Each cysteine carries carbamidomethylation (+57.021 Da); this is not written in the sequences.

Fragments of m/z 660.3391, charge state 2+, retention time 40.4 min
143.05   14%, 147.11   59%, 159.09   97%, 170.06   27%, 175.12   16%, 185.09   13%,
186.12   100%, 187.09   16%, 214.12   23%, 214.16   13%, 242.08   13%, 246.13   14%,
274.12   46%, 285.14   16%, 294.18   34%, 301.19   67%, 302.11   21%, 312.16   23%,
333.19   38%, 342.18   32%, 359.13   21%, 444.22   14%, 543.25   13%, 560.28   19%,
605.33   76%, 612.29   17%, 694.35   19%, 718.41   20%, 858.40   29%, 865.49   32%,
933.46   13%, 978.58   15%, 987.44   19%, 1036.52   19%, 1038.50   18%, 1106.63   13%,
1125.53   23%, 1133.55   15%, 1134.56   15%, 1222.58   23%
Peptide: ICIDTLYFFK
ID confidence: 0.90
Other candidates: none in contention
Modifications: only the fixed ones
Monoisotopic mass: 1318.6631 Da
Matched intensity: 15%
Neutral mass: 1318.664 Da
Order not fixed by the main ion series: I1-C2, D4-F8
What each peak is:
y1: 147.11
a2: 246.13
b2: 274.12
y2: 294.18
y7: 933.46
Likely co-fragmented peptide: NVQIFLPVDFK/2 at m/z 660.37, with b2 214.12, b3 342.18, y5 605.33, y6 718.41, y7 865.49, y9 1106.63

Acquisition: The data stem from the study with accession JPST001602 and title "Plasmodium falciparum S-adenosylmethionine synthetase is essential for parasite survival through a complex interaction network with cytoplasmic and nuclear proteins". Biotin labelling (50 µM); streptavidin bead enrichment; SP3 tryptic digestion; nanoLC on HSS-T3 C18 with a 40-min gradient; Orbitrap Exploris 480 positive-mode DDA Top10; label-free quantification in MaxQuant; three technical replicates. Conditions of this sample: organism: Plasmodium falciparum; strain: NF54; extract: streptavidin pull-down of biotinylated proteins; method: nanoLC-MS/MS Orbitrap Exploris 480 DDA positive mode. Proteins were subjected to digestion with trypsin. Note that fragmentation was by HCD.